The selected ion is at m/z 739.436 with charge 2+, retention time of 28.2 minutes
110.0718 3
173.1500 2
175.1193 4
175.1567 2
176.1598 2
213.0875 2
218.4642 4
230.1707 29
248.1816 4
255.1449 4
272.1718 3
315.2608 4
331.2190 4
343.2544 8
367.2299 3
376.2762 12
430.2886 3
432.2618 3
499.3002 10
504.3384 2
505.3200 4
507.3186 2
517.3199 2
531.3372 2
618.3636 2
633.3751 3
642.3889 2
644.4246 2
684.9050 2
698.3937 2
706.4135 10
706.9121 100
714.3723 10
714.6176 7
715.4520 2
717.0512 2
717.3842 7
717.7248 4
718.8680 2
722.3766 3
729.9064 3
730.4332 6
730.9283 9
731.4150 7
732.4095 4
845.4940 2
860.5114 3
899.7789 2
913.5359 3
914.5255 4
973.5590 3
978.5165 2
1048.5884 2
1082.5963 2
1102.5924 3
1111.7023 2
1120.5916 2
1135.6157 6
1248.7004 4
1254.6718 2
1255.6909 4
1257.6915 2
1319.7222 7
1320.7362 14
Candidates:
1) [+229.1629]-LSSTNLQEK[+229.1629] (very high, 99%)
PTMs: a TMT 6/10/11-plex tag on the N-terminus and a TMT 6/10/11-plex tag on K9
Chemical formula: C58[13C]8H114N14[15N]2O21
Observed mass: 1476.857 Da
Labelled peaks:
110.0718 3 unassigned
173.1500 2 unassigned
175.1193 4 unassigned
175.1567 2 unassigned
176.1598 2 unassigned
213.0875 2 unassigned
218.4642 4 unassigned
230.1707 29 cleaved tag
248.1816 4 unassigned
255.1449 4 unassigned
272.1718 3 unassigned
315.2608 4 a1
331.2190 4 unassigned
343.2544 8 b1
367.2299 3 unassigned
376.2762 12 y1
430.2886 3 b2
432.2618 3 unassigned
499.3002 10 b3-H2O
504.3384 2 unassigned
505.3200 4 y2
507.3186 2 unassigned
517.3199 2 b3
531.3372 2 unassigned
618.3636 2 b4
633.3751 3 y3
642.3889 2 unassigned
644.4246 2 unassigned
684.9050 2 unassigned
698.3937 2 unassigned
706.4135 10 unassigned
706.9121 100 unassigned
714.3723 10 unassigned
714.6176 7 unassigned
715.4520 2 unassigned
717.0512 2 unassigned
717.3842 7 unassigned
717.7248 4 unassigned
718.8680 2 unassigned
722.3766 3 unassigned
729.9064 3 unassigned
730.4332 6 precursor-H2O^2
730.9283 9 precursor-NH3^2
731.4150 7 unassigned
732.4095 4 b5
845.4940 2 b6
860.5114 3 y5
899.7789 2 unassigned
913.5359 3 unassigned
914.5255 4 unassigned
973.5590 3 b7
978.5165 2 unassigned
1048.5884 2 y7
1082.5963 2 unassigned
1102.5924 3 b8
1111.7023 2 unassigned
1120.5916 2 unassigned
1135.6157 6 y8
1248.7004 4 unassigned
1254.6718 2 unassigned
1255.6909 4 unassigned
1257.6915 2 unassigned
1319.7222 7 unassigned
1320.7362 14 unassigned

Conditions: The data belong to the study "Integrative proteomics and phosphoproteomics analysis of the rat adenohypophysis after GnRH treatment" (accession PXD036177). The sample was obtained from Rattus norvegicus. Recorded for this sample: material: adenohypophysis; multiplexed conditions: negative control and GnRH (gonadorelin) treated. Digestion of the proteins employed trypsin. Instrument: Q Exactive HF (fragmentation by HCD).